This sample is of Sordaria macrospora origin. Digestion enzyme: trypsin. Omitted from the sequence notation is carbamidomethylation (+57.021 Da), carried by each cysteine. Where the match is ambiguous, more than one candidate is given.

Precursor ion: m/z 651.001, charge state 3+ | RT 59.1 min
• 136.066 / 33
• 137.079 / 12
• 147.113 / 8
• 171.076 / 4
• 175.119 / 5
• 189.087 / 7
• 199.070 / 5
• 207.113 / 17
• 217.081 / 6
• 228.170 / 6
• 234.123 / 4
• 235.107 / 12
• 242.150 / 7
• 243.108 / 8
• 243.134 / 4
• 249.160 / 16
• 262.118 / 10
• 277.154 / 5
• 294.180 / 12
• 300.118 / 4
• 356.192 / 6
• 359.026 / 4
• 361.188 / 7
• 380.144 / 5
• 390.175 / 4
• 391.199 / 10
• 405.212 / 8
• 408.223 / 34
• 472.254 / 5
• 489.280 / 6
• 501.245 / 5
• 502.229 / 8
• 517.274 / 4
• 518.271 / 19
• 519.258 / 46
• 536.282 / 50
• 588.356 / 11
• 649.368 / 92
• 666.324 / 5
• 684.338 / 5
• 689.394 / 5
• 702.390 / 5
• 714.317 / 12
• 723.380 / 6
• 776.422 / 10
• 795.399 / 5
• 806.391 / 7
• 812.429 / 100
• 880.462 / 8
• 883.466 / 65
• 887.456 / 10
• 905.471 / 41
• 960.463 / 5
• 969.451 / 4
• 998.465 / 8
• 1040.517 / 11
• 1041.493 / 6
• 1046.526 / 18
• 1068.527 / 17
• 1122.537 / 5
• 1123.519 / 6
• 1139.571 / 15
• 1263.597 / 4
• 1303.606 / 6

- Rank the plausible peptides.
  VKFNVTSEYAYIQNFK
Certainty: 0.99

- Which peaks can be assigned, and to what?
  y1: 147.113
int. TS-H2O: 171.076
int. TS: 189.087
int. SE-H2O: 199.070
int. YA-CO: 207.113
int. SE: 217.081
b2: 228.170
int. FN-CO: 234.123
int. YA: 235.107
int. IQ: 242.150
int. QN: 243.108
int. FN: 262.118
y2-NH3: 277.154
y2: 294.180
int. IQN: 356.192
int. FNV: 361.188
int. SEY: 380.144
int. QNF: 390.175
y3-NH3: 391.199
int. YIQ: 405.212
y3: 408.223
b4-NH3: 472.254
b4: 489.280
y4-H2O: 518.271
y4-NH3: 519.258
y4: 536.282
b5: 588.356
y5: 649.368
b6: 689.394
b7: 776.422
y6-NH3: 795.399
y6: 812.429
y7: 883.466
b8-H2O: 887.456
b8: 905.471
y8: 1046.526
b9: 1068.527
b10-NH3: 1122.537
b10: 1139.571

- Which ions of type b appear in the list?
  b2, b4, b5, b6, b7, b8, b9 and b10.

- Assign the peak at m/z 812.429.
  The peak at m/z 812.429 is y6: the last 6 residues (YIQNFK), charge 1+.